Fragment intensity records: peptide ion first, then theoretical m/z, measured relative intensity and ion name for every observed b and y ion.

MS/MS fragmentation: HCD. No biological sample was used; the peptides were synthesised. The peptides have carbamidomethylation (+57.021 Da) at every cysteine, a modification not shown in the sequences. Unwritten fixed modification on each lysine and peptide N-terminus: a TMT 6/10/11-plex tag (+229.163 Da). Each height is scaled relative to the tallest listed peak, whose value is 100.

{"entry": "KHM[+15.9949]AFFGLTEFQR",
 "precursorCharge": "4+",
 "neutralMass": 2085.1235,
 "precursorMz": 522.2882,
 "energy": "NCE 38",
 "Mz": [175.12,242.17,291.18,294.22,303.18,314.86,340.67,362.75,363.88,431.91,436.26,450.25,471.78,503.29,545.32,579.29,587.43,618.85,647.36,680.34,703.90,793.42,850.44,997.51],
 "height": [40,6,65,5,15,50,3,70,5,4,43,86,74,2,61,64,4,28,100,97,11,8,26,10],
 "label": ["y1","b2^3","b3^3","b1^2","y2","b4^3","y5^2","b2^2","b5^3","b7^3","b3^2","y3","b4^2","b9^3","b5^2","y4","b1","b6^2","b7^2","y5","b8^2","y6","y7","y8"]}

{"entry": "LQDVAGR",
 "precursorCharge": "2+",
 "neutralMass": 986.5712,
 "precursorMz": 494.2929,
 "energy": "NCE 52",
 "Mz": [175.12,232.14,303.18,343.25,402.25,471.31,517.27,586.34,645.33,685.41],
 "height": [74,13,15,36,59,22,5,100,4,7],
 "label": ["y1","y2","y3","b1","y4","b2","y5","b3","y6","b4"]}

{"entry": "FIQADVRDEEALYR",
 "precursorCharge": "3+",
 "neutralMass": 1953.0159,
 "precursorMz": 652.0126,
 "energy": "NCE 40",
 "Mz": [175.12,338.18,377.24,451.27,490.32,522.30,526.26,530.31,575.80,587.82,618.38,651.35,652.35,689.42,716.87,732.86,752.39,780.39,789.40,804.45,808.93,890.46,895.42,903.51,1432.73],
 "height": [53,7,41,5,30,20,4,1,100,3,26,13,21,10,17,2,11,19,3,64,3,2,27,3,2],
 "label": ["y1","y2","b1","y3","b2","y4","y8^2","b7^2","y9^2","b8^2","b3","y5","b9^2","b4","b10^2","y12^2","b11^2","y6","y13^2","b5","b12^2","b13^2","y7","b6","b10"]}

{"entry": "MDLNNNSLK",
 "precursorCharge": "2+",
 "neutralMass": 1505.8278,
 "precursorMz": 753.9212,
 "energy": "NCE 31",
 "Mz": [361.21,376.28,476.24,489.36,576.39,589.32,690.43,703.36,804.48,817.41,918.52,931.45,1018.48,1031.60,1131.57,1146.63],
 "height": [28,61,100,19,21,21,19,21,20,18,25,17,19,38,16,23],
 "label": ["b1","y1","b2","y2","y3","b3","y4","b4","y5","b5","y6","b6","b7","y7","b8","y8"]}

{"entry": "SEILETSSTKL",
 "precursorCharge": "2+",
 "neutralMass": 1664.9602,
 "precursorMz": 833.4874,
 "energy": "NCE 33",
 "Mz": [317.20,446.24,489.36,559.33,590.41,672.41,677.44,764.47,767.94,801.46,865.52,902.50,989.54,994.56,1076.57,1107.65,1177.61,1220.73,1349.77],
 "height": [29,100,29,75,20,56,23,34,73,68,57,22,11,47,6,48,5,21,10],
 "label": ["b1","b2","y2","b3","y3","b4","y4","y5","b10^2","b5","y6","b6","b7","y7","b8","y8","b9","y9","y10"]}

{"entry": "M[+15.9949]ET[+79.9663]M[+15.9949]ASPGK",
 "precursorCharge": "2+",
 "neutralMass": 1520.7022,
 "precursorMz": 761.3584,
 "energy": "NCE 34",
 "Mz": [376.28,377.21,433.30,506.25,530.35,573.26,617.38,687.26,688.42,835.45,992.37],
 "height": [13,16,4,16,100,8,39,3,17,23,4],
 "label": ["y1","b1","y2","b2","y3","y8^2","y4","b3","y5","y6","b6"]}

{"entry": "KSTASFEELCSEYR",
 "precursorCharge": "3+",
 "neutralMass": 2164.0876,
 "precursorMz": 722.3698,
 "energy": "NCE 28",
 "Mz": [175.12,294.22,337.73,338.18,388.26,423.78,467.29,540.83,554.26,587.43,605.35,669.87,714.29,726.41,806.43,827.37,849.94,914.46,956.41,996.00,1085.46,1232.53,1319.56],
 "height": [30,7,10,100,27,32,34,35,15,5,64,95,34,57,16,22,10,67,22,12,17,10,13],
 "label": ["y1","b1^2","b2^2","y2","b3^2","b4^2","b5^2","b6^2","y4","b1","b7^2","b8^2","y5","b9^2","b10^2","y6","b11^2","b12^2","y7","b13^2","y8","y9","y10"]}

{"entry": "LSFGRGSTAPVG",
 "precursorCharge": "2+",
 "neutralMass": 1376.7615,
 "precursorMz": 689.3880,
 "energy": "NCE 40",
 "Mz": [175.11,272.16,343.20,343.25,424.25,430.29,467.77,518.29,553.81,577.35,602.34,634.38,651.87,744.40,790.48,801.42,934.53,948.49,1035.52,1106.62],
 "height": [16,100,9,54,6,35,8,37,22,23,23,19,5,3,3,6,3,9,32,8],
 "label": ["y2","y3","y4","b1","b6^2","b2","b7^2","b8^2","b9^2","b3","b10^2","b4","b11^2","y8","b5","y9","b7","y10","y11","b9"]}